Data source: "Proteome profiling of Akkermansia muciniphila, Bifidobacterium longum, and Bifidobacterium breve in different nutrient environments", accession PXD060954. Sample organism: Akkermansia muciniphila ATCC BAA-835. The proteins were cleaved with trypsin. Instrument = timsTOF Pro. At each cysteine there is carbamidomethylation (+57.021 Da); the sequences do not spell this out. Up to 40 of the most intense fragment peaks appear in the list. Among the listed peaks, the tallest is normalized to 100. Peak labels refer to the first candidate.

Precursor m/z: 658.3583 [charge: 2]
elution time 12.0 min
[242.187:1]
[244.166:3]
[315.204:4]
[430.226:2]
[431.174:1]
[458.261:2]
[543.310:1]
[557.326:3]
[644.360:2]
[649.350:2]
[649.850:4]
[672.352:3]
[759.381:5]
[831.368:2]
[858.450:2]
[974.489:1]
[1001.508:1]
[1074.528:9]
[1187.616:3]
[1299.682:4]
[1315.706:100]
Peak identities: y2 244.166; y3 315.204; y4 430.226; y5 543.310; y6 644.360; y7 759.381; y8 858.450; y10 1074.528; y11 1187.616; b2 242.187; b4 458.261; b5 557.326; b6 672.352; b9 1001.508; precursor-H2O^2 649.350; precursor-NH3^2 649.850; precursor 1315.706; int TDVD 431.174
Match: KITDVDTLDAPK, 99%
Share of listed intensity explained: 96%; Cleavages seen: 9 of 11; Measured neutral mass: 1314.702 Da